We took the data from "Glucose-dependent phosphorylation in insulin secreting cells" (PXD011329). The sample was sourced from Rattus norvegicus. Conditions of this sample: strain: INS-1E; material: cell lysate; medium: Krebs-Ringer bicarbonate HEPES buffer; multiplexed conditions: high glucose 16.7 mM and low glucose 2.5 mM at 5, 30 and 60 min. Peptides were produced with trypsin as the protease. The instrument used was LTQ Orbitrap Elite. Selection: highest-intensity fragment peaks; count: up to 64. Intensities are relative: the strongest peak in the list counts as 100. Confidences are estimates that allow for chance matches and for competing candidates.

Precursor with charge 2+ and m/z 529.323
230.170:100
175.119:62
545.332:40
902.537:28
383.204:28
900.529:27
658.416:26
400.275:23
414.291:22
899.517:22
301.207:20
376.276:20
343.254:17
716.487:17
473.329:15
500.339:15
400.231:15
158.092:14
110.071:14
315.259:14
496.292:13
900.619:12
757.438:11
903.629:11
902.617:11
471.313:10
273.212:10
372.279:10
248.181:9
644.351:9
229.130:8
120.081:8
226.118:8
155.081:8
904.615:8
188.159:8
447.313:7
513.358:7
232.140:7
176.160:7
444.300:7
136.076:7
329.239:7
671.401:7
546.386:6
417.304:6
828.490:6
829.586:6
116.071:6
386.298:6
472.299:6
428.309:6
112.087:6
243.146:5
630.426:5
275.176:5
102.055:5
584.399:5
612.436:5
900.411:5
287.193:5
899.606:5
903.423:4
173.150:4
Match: [TMT6plex]-AIMLPGAR [near certain, 98%]
Elemental formula: C44[13C]4H85N12[15N]O11S
Bond coverage: 5 of 7
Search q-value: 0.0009
Neutral mass: 1056.631 Da
Fragment ions: immonium R-NH3 = 112.087, y1-NH3 = 158.092, y1 = 175.119, int(PGA) = 226.118, y2-NH3 = 229.130, cleaved tag = 230.170, a1 = 273.212, b1 = 301.207, y4-NH3 = 383.204, a2 = 386.298, y4 = 400.231, b2 = 414.291, y5-NH3 = 496.292, b3 = 545.332, a4 = 630.426, y6 = 644.351, b4 = 658.416, y7 = 757.438